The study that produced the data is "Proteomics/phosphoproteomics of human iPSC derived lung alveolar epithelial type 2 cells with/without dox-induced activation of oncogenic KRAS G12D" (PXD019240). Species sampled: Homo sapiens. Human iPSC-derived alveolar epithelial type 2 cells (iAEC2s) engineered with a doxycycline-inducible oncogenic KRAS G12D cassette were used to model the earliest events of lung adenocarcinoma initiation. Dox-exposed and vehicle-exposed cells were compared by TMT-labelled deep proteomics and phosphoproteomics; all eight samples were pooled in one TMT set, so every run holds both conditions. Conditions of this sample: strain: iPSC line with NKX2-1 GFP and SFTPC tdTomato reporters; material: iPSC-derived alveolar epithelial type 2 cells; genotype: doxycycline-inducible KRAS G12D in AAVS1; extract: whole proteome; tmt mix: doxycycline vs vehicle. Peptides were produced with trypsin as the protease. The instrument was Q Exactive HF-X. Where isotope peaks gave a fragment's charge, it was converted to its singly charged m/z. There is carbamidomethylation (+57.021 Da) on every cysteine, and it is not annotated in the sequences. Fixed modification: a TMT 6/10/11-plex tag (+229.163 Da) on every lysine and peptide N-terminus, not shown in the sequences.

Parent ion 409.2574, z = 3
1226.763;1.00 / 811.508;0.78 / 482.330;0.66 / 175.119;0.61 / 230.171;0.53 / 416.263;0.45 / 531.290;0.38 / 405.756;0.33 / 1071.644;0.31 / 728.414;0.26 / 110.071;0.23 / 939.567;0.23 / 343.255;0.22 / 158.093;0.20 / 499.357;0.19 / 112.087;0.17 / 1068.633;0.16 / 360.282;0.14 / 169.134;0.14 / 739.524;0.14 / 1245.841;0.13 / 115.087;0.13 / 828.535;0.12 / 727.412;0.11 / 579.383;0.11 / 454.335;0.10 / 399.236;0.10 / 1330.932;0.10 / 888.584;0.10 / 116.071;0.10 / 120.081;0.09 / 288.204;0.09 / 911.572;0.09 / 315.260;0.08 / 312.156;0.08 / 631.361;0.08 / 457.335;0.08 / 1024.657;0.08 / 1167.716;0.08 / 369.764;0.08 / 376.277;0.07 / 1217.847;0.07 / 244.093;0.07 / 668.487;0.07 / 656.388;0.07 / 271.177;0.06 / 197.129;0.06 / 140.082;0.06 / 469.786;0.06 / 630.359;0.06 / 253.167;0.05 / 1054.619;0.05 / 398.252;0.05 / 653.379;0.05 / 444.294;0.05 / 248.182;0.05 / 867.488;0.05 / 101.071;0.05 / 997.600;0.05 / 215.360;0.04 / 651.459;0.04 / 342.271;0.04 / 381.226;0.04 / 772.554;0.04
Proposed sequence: LRPVDQLR
Reliability: high
Formula: C51[13C]4H97N16[15N]O14
Calculated mass: 1224.7505 Da
Error: -0.1 ppm
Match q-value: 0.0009
Source protein: Nuclear pore complex protein Nup155 (NUP155, O75694)
Organism: Homo sapiens
Neutral mass: 1224.750 Da
Order not shown by the fragments: none
Peaks accounted for: 101.071 [imm Q]; 112.087 [imm R-NH3]; 158.093 [y1-NH3]; 175.119 [y1]; 230.171 [cleaved tag]; 271.177 [y2-NH3]; 288.204 [y2]; 312.156 [int(PVD)]; 315.260 [a1]; 343.255 [b1]; 398.252 [y3-H2O]; 399.236 [y3-NH3]; 405.756 [b5^2+]; 416.263 [y3]; 469.786 [b6^2+]; 482.330 [b2-NH3]; 499.357 [b2]; 531.290 [y4]; 579.383 [b3-NH3]; 630.359 [y5]; 727.412 [y6]